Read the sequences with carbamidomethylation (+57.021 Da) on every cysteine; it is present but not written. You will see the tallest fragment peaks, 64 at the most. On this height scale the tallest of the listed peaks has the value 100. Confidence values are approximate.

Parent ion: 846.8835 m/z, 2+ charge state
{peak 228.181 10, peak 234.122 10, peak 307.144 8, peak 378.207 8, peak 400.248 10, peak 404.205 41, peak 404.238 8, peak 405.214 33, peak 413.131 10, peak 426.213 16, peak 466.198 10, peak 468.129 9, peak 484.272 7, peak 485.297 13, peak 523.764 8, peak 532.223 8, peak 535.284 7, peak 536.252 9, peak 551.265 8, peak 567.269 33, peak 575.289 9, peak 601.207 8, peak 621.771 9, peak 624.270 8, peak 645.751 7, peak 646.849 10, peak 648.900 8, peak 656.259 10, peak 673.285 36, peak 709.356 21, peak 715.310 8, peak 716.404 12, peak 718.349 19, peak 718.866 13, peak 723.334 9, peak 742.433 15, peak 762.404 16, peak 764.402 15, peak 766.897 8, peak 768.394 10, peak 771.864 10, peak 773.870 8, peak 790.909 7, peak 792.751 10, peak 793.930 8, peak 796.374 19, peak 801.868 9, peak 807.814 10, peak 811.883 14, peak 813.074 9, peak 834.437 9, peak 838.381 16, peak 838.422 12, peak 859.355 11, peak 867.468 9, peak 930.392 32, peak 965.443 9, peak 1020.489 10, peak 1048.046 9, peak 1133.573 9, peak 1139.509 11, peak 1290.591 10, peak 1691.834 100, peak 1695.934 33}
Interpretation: CDHFLGEAPVYPCK
Posterior probability: 99%
Alternative assignments: none
Formula: C75H109N19O22S2; Precursor error: +5.2 ppm; Share of listed intensity explained: 26%; Bonds covered: 9 of 13; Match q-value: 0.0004; Stretches of unproven order: C1-D2, G6-E7, P9-V10, C13-K14
Peak labels: 307.14 is y2 +CK, 404.21 is y3 +P, 567.27 is y4 +Y, 834.44 is y7 +APV, 1020.49 is y9 +GE, 1133.57 is y10 +L, 709.36 is y12 2+ +HF, 413.13 is b3 +CDH, 673.29 is b5 +FL, 859.36 is b7 +GE, 930.39 is b8 +A, 838.38 is precursor-NH3 2+

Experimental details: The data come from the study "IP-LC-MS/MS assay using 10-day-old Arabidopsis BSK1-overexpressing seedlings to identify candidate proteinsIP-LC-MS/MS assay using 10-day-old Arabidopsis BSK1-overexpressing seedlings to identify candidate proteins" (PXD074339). The origin of the sample is Arabidopsis thaliana. Recorded for this sample: material: seedlings; time: 10 days; extract: anti-GFP immunoprecipitation. Protease used: trypsin. Note that the data were acquired on timsTOF Pro with CID fragmentation.